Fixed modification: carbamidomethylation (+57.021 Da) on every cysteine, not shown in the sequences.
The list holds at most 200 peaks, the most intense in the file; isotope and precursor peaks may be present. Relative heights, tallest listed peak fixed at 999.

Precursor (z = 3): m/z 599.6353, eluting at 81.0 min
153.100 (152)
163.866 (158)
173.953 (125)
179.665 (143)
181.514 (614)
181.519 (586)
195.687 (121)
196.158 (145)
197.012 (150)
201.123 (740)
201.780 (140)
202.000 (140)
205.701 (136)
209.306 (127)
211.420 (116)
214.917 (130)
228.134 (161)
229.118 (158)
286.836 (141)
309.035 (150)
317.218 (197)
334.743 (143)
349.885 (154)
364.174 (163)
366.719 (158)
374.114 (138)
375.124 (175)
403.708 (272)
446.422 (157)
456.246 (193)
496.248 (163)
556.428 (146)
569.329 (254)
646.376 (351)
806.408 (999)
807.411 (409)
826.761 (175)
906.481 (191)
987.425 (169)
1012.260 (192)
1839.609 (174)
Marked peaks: 317.22 (y3), 646.38 (y6), 806.41 (y7), 403.71 (y7(2+)), 229.12 (b2), 456.25 (b4), 569.33 (b5), 201.12 (a2), 807.41 (y7 M+1)
Best hit: DILNLCYVCETVGLK (strong, 90%)
Formula: C78H129N19O25S2 | Matched intensity: 38% | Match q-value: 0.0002 | Protein's organism: Chlamydomonas reinhardtii | Precursor neutral mass: 1795.884 Da

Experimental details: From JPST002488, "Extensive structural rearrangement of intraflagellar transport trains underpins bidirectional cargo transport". Organism(s): Chlamydomonas reinhardtii. Experimental condition: strain: CC-4422 (dhc1b-3, mt+); genotype: dhc1b-3 temperature-sensitive dynein-2 heavy chain mutant; material: cilia; treatment: 34 °C for 10 hours, in situ DSSO cross-linking; medium: Tris-acetate-phosphate (TAP); extract: DSSO cross-linked peptides, size exclusion chromatography fraction; fraction: SEC C4. The proteins underwent trypsin digestion. The experiment used Orbitrap Eclipse as its mass spectrometer.